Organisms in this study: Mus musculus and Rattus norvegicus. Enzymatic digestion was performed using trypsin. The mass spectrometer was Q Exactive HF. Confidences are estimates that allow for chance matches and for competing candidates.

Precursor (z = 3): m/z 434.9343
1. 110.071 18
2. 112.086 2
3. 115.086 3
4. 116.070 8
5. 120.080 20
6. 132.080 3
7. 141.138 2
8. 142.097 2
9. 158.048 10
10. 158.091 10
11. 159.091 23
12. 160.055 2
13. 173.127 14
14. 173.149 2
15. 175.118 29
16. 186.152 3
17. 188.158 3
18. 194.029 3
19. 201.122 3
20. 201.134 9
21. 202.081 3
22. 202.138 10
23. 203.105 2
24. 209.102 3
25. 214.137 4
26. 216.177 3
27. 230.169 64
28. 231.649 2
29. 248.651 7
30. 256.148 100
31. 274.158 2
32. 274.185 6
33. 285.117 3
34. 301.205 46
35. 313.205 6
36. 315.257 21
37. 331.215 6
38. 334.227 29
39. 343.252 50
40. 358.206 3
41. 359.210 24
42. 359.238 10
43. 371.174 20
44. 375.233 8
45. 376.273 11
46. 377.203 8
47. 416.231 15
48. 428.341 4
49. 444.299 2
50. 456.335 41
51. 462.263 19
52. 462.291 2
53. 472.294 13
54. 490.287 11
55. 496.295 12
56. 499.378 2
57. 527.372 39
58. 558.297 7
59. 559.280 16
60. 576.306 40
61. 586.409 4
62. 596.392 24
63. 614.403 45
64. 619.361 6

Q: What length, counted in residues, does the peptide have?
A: It has 10 residues.

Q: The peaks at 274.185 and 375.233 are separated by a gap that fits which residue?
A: Observed 101.048, residue mass 101.048, matched to threonine (T).

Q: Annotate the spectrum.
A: y1 = 175.118; y2 = 274.185; y3 = 375.233; y4 = 462.263; y5 = 576.306; b1 = 343.252; b2 = 456.335; b3 = 527.372; b4 = 614.403; y1-NH3 = 158.091; y3-NH3 = 358.206; y5-H2O = 558.297; y5-NH3 = 559.280; b4-H2O = 596.392; a1 = 315.257; a2 = 428.341; a3 = 499.378; a4 = 586.409; R-NH3 immonium = 112.086; whole tag = 230.169

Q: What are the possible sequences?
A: [TMT6plex]-LLASINSTVR
Posterior probability: 0.99
Next best: none

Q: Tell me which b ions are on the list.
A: b1, b2, b3 and b4.

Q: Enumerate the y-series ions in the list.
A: y1, y2, y3, y4 and y5.

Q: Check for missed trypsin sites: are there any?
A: Missed sites: 0.